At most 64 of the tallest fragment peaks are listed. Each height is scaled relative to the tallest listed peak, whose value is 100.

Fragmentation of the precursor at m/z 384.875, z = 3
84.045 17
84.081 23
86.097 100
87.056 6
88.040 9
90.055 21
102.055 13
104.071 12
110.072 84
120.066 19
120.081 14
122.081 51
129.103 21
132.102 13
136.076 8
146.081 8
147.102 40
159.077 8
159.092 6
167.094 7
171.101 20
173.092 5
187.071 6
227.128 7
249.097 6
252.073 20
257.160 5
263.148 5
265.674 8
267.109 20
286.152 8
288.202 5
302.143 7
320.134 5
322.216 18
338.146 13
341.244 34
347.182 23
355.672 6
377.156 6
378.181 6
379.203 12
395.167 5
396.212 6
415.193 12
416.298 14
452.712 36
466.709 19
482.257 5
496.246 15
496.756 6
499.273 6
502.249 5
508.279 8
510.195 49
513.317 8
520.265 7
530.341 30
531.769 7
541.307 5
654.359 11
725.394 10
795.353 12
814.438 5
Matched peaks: 132.102 = y1 +L, 288.202 = y2 +R, 416.298 = y3 +K, 530.341 = y4 +N, 265.674 = y4 2+, 322.216 = y5 2+ +L, 508.279 = y8 2+ +EQD, 267.109 = b2 +HE, 395.167 = b3 +Q, 510.195 = b4 +D, 513.317 = y4-NH3, 257.160 = y4-NH3 2+, 499.273 = y8-H2O 2+, 249.097 = b2-H2O, 377.156 = b3-H2O, 379.203 = precursor-NH3 3+, 84.045 = E-H2O immonium, 84.081 = K-NH3 immonium, 86.097 = L/I immonium, 87.056 = N immonium, 88.040 = D immonium, 102.055 = E immonium, 110.072 = H immonium
Suggested sequence: HEQDLNKRL - 99%
Modified residues: none | Calculated monoisotopic mass: 1151.6047 Da | Bond coverage: 8 of 8 | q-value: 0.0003 | From protein: Protein FAM184A (FAM184A, Q8NB25) | Measured neutral mass: 1151.603 Da | Residues the ladder does not order: none

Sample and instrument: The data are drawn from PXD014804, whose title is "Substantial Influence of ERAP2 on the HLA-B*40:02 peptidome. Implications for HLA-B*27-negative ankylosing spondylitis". Sample species: Homo sapiens. No protease digestion was performed before the peptides were measured. MS instrument: Q Exactive | fragmentation: HCD.